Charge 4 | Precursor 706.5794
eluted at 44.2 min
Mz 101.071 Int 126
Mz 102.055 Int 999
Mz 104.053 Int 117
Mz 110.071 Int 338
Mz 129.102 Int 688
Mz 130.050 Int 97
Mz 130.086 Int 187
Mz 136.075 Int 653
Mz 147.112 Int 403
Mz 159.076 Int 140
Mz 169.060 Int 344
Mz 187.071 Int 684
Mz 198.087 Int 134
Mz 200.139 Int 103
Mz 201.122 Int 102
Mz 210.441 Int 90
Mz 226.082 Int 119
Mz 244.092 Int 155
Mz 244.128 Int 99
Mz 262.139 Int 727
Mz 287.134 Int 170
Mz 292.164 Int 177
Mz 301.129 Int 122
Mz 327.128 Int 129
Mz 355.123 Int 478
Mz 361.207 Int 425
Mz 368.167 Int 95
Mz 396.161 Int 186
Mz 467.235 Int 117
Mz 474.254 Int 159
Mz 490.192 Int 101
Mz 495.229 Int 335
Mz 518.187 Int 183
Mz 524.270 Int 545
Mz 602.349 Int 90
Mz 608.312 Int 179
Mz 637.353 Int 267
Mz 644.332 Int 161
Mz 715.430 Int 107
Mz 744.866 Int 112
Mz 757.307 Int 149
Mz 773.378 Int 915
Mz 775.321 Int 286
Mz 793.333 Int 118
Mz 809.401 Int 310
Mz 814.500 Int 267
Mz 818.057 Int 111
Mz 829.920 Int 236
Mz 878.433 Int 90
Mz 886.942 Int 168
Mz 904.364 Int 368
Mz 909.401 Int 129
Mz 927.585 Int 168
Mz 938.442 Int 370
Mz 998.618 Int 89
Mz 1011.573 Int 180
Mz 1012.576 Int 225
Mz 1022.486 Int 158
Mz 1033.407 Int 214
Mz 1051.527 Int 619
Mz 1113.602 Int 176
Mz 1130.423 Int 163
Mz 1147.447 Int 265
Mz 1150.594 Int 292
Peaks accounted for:
y1: 147.112
y2: 262.139
y3: 361.207
y4: 524.270
y5: 637.353
y7: 809.401
y8: 938.442
y9: 1051.527
y10: 1150.594
y11++: 644.332
y13++: 744.866
y14++: 773.378
y15++: 829.920
y16++: 886.942
b2: 187.071
b3: 244.092
b7: 793.333
y1-H2O: 129.102
y1-NH3: 130.086
y2-H2O: 244.128
y16-NH3++: 878.433
b2-H2O: 169.060
b3-H2O: 226.082
b4-H2O: 355.123
b5-H2O: 518.187
b7-H2O: 775.321
b8-H2O: 904.364
b9-H2O: 1033.407
b10-H2O: 1147.447
a1: 102.055
a2: 159.076
internal YK: 292.164
internal GNSH: 396.161
immonium H: 110.071
immonium Y: 136.075
Top candidate: EGGEYKEEENLGNSHVIEGDIYVDK [almost certain]
Modified residues: none
Explained intensity: 75%
Bond coverage: 17 of 24
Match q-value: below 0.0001
Protein match: Metalloendopeptidase (LOC116290533, A0A6P8HLG2)
Protein positions: 91-115
Neutral mass: 2822.288 Da
Order not fixed by the main ion series: E1-G2, E4-E7, N13-S14, G19-D20

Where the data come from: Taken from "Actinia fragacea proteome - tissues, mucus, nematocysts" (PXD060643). Origin (species): Actinia fragacea. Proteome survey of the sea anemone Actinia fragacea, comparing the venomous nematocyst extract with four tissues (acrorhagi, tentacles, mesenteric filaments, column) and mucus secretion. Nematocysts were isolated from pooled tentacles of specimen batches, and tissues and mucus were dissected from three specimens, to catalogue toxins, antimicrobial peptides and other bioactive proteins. The sample: material: nematocysts; extract: SDT buffer protein extract, trypsin digest. The digest was prepared with trypsin. The instrument was Q Exactive HF.